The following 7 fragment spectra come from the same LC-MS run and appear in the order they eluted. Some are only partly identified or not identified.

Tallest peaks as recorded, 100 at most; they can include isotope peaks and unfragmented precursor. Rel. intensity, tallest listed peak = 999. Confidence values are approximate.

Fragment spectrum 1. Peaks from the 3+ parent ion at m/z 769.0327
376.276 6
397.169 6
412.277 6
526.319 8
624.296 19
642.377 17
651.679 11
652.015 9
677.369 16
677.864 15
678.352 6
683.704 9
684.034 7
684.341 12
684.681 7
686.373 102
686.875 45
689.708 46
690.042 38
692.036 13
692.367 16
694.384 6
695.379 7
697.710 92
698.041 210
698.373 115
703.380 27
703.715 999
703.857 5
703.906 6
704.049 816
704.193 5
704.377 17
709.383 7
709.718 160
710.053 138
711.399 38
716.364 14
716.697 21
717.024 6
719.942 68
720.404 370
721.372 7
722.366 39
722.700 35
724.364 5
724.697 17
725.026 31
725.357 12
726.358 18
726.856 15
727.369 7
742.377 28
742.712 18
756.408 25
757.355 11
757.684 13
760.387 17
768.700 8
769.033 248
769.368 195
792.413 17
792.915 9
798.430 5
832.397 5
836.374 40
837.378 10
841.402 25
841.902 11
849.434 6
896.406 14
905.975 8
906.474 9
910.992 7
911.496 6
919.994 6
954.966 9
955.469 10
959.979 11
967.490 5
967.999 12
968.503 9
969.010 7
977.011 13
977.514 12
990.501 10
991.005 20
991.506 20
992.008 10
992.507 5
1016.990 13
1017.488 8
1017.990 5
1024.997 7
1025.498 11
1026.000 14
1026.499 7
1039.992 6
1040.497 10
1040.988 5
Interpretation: [TMT6plex]-S[Phospho]INPDNSANRK[TMT6plex]NS[Phospho]NR 55%; alternatively [TMT6plex]-S[Phospho]INPDNS[Phospho]ANRK[TMT6plex]NSNR 35%
Protein match: START domain-containing protein (PF3D7_0911100, Q8I341)
Position in protein: 845-859
Peak assignments (top candidate): 678.352: y9++; 841.402: y12++; 954.966: y14++; 397.169: b1; 624.296: b3; 836.374: b5; 686.373: y10-H3PO4++; 726.358: y10-H2O++; 792.413: y12-H3PO4++; 832.397: y12-H2O++; 849.434: y13-H3PO4++; 905.975: y14-H3PO4++; 412.277: b2-H3PO4; 526.319: b3-H3PO4; 959.979: b13-H3PO4++; 1016.990: b14-H3PO4++; 769.033: parent+++; 686.875: y10-H3PO4++ isotope; 726.856: y10-H2O++ isotope; 769.368: parent+++ isotope; 792.915: y12-H3PO4++ isotope; 837.378: b5 isotope; 841.902: y12++ isotope; 906.474: y14-H3PO4++ isotope; 955.469: y14++ isotope; 1017.488: b14-H3PO4++ isotope; 1017.990: b14-H3PO4++ 2nd isotope

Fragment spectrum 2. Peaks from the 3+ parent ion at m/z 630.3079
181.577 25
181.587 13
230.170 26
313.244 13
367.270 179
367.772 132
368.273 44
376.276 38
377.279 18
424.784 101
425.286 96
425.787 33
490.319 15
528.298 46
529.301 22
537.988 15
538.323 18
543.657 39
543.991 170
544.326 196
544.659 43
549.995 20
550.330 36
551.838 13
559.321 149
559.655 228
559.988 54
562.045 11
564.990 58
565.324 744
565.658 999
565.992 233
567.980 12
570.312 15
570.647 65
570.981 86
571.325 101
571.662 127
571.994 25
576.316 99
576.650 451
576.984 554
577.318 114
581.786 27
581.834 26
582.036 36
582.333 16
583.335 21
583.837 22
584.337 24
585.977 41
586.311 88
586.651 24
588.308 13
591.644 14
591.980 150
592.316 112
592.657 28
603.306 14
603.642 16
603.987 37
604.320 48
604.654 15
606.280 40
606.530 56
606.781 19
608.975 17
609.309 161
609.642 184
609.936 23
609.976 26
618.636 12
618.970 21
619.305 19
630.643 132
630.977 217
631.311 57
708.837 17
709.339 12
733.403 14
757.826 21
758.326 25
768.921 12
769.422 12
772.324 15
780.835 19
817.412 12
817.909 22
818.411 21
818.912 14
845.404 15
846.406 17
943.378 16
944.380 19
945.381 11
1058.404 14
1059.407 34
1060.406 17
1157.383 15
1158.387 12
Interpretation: [TMT6plex]-ATGS[Phospho]S[Phospho]M[Oxidation]TDK[TMT6plex]K[TMT6plex] 40%; alternatively [TMT6plex]-ATGS[Phospho]SM[Oxidation]T[Phospho]DK[TMT6plex]K[TMT6plex] 25%; alternatively [TMT6plex]-AT[Phospho]GSS[Phospho]M[Oxidation]TDK[TMT6plex]K[TMT6plex] 15%; alternatively [TMT6plex]-AT[Phospho]GSSM[Oxidation]T[Phospho]DK[TMT6plex]K[TMT6plex] 10%
Protein match: Major facilitator superfamily-related transporter, putative (PF3D7_0914700, Q8I305)
Position in protein: 258-267
Peak assignments (top candidate): 376.276: y1; 367.270: y2++; 424.784: y3++; 583.335: y6-H3PO4++; 528.298: b4-H3PO4; 943.378: b7-H3PO4; 1058.404: b8-H3PO4; 608.975: parent-CH4SO+++; 230.170: cleaved tag; 367.772: y2++ isotope; 368.273: y2++ 2nd isotope; 377.279: y1 isotope; 425.286: y3++ isotope; 425.787: y3++ 2nd isotope; 529.301: b4-H3PO4 isotope; 583.837: y6-H3PO4++ isotope; 584.337: y6-H3PO4++ 2nd isotope; 944.380: b7-H3PO4 isotope; 945.381: b7-H3PO4 2nd isotope

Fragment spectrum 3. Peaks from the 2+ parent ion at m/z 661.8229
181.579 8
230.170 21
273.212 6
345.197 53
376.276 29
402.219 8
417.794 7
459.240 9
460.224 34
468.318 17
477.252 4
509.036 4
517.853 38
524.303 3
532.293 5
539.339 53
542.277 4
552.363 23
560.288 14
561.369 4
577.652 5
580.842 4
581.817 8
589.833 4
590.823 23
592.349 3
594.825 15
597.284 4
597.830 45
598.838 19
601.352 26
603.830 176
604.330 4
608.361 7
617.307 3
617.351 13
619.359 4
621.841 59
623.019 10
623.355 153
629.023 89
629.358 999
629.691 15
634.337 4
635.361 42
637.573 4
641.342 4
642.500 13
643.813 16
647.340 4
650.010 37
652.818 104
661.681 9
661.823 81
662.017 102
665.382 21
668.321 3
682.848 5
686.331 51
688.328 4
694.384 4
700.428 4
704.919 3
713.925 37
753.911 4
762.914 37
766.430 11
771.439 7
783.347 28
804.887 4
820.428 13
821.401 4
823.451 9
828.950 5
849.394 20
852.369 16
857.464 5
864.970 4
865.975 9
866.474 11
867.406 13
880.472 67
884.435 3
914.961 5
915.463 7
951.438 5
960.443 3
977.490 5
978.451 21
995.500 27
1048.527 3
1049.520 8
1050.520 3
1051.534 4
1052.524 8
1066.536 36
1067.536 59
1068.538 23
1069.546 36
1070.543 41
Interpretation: [TMT6plex]-DGGTGS[Phospho]YK[TMT6plex] 98%
PTMs: a TMT 6/10/11-plex tag on the N-terminus, phosphorylation on S6 and a TMT 6/10/11-plex tag on K8
Explained intensity: 19%
Protein match: VPS13 domain-containing protein, putative (PF3D7_1346400, C0H5H6)
Position in protein: 5293-5300
Residues the ladder does not order: none
Peak assignments: 376.276: y1; 539.339: y2; 978.451: y7; 345.197: b1; 402.219: b2; 459.240: b3; 560.288: b4; 617.307: b5; 608.361: y3-H3PO4; 688.328: y3-H2O; 665.382: y4-H3PO4; 766.430: y5-H3PO4; 823.451: y6-H3PO4; 880.472: y7-H3PO4; 960.443: y7-H2O; 542.277: b4-H2O; 686.331: b6-H3PO4; 849.394: b7-H3PO4; 532.293: a4; 652.818: parent-H2O++; 661.823: parent++; 230.170: cleaved tag

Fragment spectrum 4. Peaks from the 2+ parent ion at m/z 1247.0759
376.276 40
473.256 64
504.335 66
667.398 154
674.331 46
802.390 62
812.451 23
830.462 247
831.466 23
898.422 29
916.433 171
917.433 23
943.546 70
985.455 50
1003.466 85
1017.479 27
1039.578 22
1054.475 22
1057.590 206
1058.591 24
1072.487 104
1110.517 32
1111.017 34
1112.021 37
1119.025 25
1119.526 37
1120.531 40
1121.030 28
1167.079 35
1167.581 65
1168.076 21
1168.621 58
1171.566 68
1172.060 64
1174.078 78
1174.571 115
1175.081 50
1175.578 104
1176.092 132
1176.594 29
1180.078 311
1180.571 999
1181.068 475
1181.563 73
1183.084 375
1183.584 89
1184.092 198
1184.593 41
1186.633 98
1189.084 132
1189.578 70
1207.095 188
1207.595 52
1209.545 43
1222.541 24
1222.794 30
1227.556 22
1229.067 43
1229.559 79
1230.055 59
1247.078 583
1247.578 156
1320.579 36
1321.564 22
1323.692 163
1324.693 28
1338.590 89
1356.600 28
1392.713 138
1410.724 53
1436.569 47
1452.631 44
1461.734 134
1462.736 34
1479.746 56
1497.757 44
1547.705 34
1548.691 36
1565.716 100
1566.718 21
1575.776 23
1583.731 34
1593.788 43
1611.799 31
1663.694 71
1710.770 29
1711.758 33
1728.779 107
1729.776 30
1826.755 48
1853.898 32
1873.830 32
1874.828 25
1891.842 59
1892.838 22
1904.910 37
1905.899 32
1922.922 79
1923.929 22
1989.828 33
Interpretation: [TMT6plex]-NESNQNSS[Phospho]HENIYYQK[TMT6plex] 90%; alternatively [TMT6plex]-NESNQNS[Phospho]SHENIYYQK[TMT6plex] 5%
PTMs: a TMT 6/10/11-plex tag on the N-terminus, phosphorylation on S8 and a TMT 6/10/11-plex tag on K16
Explained intensity: 42%
Protein match: Basal complex transmembrane protein 1 (PF3D7_0611600, C6KSW1)
Position in protein: 395-410
Residues the ladder does not order: N1-E2, S3-N4
Peak assignments (top candidate): 376.276: y1; 504.335: y2; 667.398: y3; 830.462: y4; 943.546: y5; 1057.590: y6; 1186.633: y7; 1323.692: y8; 473.256: b2; 674.331: b4; 802.390: b5; 916.433: b6; 1003.466: b7; 1436.569: b10; 1663.694: b12; 1826.755: b13; 1989.828: b14; 812.451: y4-H2O; 1168.621: y7-H2O; 1392.713: y9-H3PO4; 1479.746: y10-H3PO4; 1593.788: y11-H3PO4; 1922.922: y14-H3PO4; 898.422: b6-H2O; 985.455: b7-H2O; 1072.487: b8-H3PO4; 1209.545: b9-H3PO4; 1338.590: b10-H3PO4; 1452.631: b11-H3PO4; 1565.716: b12-H3PO4; 1728.779: b13-H3PO4; 1891.842: b14-H3PO4; 1247.078: parent++; 831.466: y4 isotope; 917.433: b6 isotope; 1058.591: y6 isotope; 1247.578: parent++ isotope; 1324.693: y8 isotope; 1566.718: b12-H3PO4 isotope; 1729.776: b13-H3PO4 isotope; 1892.838: b14-H3PO4 isotope; 1923.929: y14-H3PO4 isotope

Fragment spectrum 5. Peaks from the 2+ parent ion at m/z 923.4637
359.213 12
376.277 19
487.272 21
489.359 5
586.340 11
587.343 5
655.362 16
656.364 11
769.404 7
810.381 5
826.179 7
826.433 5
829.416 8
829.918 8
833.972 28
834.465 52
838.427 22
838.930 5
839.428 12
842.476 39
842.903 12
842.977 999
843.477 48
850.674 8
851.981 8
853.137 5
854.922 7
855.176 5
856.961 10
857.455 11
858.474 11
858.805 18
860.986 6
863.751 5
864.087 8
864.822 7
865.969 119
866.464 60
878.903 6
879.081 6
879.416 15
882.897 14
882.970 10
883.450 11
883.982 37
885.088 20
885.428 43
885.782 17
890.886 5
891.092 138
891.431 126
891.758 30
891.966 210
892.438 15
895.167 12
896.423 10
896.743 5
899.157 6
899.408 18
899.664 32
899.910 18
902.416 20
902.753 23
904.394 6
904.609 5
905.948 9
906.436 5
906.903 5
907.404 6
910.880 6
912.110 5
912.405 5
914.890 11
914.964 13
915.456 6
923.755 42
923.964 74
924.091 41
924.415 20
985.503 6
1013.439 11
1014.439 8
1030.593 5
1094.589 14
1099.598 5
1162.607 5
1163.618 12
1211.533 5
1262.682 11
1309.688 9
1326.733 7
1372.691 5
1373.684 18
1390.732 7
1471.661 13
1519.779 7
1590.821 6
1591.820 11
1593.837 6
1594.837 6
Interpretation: [TMT6plex]-EQVS[Phospho]NSQQM[Oxidation]LK[TMT6plex] 55%; alternatively [TMT6plex]-EQVSNS[Phospho]QQM[Oxidation]LK[TMT6plex] 35%
Protein match: Uncharacterized protein (PF3D7_0914100, C0H536)
Position in protein: 875-885
Peak assignments (top candidate): 376.277: y1; 489.359: y2; 359.213: b1; 487.272: b2; 586.340: b3; 1162.607: y8-H3PO4; 655.362: b4-H3PO4; 769.404: b5-H3PO4; 1372.691: b10-H3PO4; 914.964: parent-NH3++; 587.343: b3 isotope; 656.364: b4-H3PO4 isotope

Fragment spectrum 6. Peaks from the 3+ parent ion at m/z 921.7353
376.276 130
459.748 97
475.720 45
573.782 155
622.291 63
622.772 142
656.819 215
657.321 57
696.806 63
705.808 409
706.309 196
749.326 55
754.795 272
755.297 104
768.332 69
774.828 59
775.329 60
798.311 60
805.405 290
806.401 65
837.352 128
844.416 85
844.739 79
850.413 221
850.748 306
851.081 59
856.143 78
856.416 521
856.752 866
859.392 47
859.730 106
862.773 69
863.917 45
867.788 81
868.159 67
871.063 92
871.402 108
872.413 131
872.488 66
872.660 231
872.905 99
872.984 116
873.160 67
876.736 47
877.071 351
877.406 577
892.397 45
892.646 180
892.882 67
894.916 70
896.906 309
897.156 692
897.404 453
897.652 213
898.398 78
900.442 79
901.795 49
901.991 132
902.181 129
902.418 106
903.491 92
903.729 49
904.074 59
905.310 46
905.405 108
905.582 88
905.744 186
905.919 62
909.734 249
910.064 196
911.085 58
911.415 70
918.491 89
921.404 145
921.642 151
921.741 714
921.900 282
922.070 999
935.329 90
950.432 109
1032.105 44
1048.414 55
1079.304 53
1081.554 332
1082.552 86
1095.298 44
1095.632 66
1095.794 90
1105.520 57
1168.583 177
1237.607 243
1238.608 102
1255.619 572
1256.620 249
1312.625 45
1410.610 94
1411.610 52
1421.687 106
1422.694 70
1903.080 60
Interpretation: [TMT6plex]-EFANNIYSSPS[Phospho]PVLS[Phospho]SSHTEHA 55%; alternatively [TMT6plex]-EFANNIYSSPS[Phospho]PVLSSS[Phospho]HTEHA 25%; alternatively [TMT6plex]-EFANNIYSSPS[Phospho]PVLSS[Phospho]SHTEHA 15%
Protein match: Inner membrane complex protein 1e, putative (PF3D7_0304100, O97229)
Position in protein: 504-525
Peak assignments (top candidate): 768.332: y7; 935.329: y8; 1048.414: y9; 622.772: y11++; 754.795: y13++; 798.311: y14++; 805.405: b5; 918.491: b6; 1081.554: b7; 1168.583: b8; 1255.619: b9; 837.352: y8-H3PO4; 950.432: y9-H3PO4; 475.720: y9-H3PO4++; 573.782: y11-H3PO4++; 1410.610: y13-H3PO4; 705.808: y13-H3PO4++; 749.326: y14-H3PO4++; 1237.607: b9-H2O; 1421.687: b11-H3PO4; 921.741: parent+++; 706.309: y13-H3PO4++ isotope; 755.297: y13++ isotope; 806.401: b5 isotope; 922.070: parent+++ isotope; 1082.552: b7 isotope; 1238.608: b9-H2O isotope; 1256.620: b9 isotope; 1411.610: y13-H3PO4 isotope; 1422.694: b11-H3PO4 isotope

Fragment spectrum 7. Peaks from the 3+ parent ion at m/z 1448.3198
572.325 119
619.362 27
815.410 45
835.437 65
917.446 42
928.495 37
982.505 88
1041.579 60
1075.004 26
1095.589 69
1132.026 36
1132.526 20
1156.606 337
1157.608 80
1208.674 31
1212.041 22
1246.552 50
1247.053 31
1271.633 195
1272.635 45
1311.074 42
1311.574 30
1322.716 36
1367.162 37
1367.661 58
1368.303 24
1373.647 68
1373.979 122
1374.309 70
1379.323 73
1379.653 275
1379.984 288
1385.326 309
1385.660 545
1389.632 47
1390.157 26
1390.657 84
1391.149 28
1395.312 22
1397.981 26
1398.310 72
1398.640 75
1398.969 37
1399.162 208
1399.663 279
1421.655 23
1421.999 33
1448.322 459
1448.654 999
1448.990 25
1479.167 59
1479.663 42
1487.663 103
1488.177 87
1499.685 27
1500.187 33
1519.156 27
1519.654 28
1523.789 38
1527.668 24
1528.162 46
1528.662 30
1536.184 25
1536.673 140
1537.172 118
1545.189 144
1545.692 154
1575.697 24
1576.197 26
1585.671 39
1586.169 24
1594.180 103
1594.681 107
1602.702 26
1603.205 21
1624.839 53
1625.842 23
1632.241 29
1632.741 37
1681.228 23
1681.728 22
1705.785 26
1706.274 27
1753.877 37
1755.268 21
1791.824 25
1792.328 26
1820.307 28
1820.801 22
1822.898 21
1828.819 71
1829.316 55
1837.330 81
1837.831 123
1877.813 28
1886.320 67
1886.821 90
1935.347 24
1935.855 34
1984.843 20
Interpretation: [TMT6plex]-NIDNELIDDRYNESNNNC[Carbamidomethyl]S[Phospho]ETSNNLLFSENEK[TMT6plex] 99%
PTMs: a TMT 6/10/11-plex tag on the N-terminus, carbamidomethylation on C18, phosphorylation on S19 and a TMT 6/10/11-plex tag on K32
Explained intensity: 58%
Protein match: Phospholipid-transporting ATPase, putative (PF3D7_1223400, Q8I5I3)
Position in protein: 227-258
Residues the ladder does not order: N1-D3, N4-E5, R10-E13, S14-N16, S22-N23, S28-E29, N30-K32
Peak assignments: 619.362: y3; 835.437: y5; 982.505: y6; 1095.589: y7; 1208.674: y8; 1322.716: y9; 1523.789: y11; 1624.839: y12; 1753.877: y13; 1536.673: y23++; 1594.180: y24++; 1886.320: y29++; 572.325: b3; 815.410: b5; 928.495: b6; 1041.579: b7; 1156.606: b8; 1271.633: b9; 917.446: b13++; 1075.004: b16++; 1132.026: b17++; 1212.041: b18++; 1681.228: b26++; 1822.898: y14-H3PO4; 1527.668: y23-H2O++; 1545.189: y24-H3PO4++; 1585.671: y24-NH3++; 1602.702: y25-H3PO4++; 1837.330: y29-H3PO4++; 1877.813: y29-NH3++; 1246.552: b19-H3PO4++; 1311.074: b20-H3PO4++; 1519.156: b24-H3PO4++; 1575.697: b25-H3PO4++; 1632.241: b26-H3PO4++; 1705.785: b27-H3PO4++; 1935.347: b31-H3PO4++; 1448.322: parent+++; 1132.526: b17++ isotope; 1157.608: b8 isotope; 1247.053: b19-H3PO4++ isotope; 1272.635: b9 isotope; 1311.574: b20-H3PO4++ isotope; 1448.654: parent+++ isotope; 1448.990: parent+++ 2nd isotope; 1519.654: b24-H3PO4++ isotope; 1528.162: y23-H2O++ isotope; 1528.662: y23-H2O++ 2nd isotope; 1537.172: y23++ isotope; 1545.692: y24-H3PO4++ isotope; 1576.197: b25-H3PO4++ isotope; 1586.169: y24-NH3++ isotope; 1594.681: y24++ isotope; 1603.205: y25-H3PO4++ isotope; 1625.842: y12 isotope; 1632.741: b26-H3PO4++ isotope; 1681.728: b26++ isotope; 1706.274: b27-H3PO4++ isotope; 1837.831: y29-H3PO4++ isotope; 1886.821: y29++ isotope; 1935.855: b31-H3PO4++ isotope

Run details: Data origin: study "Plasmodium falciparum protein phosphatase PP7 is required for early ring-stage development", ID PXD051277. The sample material stems from Plasmodium falciparum 3D7. Experimental condition: strain: 3D7 DiCre PP7-HA:loxP; material: schizonts (saponin-lysed parasite pellet); medium: RPMI 1640 with Albumax II in human erythrocytes; extract: SMOAC phosphopeptide enrichment, basic reversed-phase fractionation; tmt channels: vehicle (DMSO) vs rapamycin-induced PP7 disruption, 5 each; fraction: fraction 4. Enzymatic digestion was performed using trypsin. Recorded with CID fragmentation (instrument: Orbitrap Eclipse).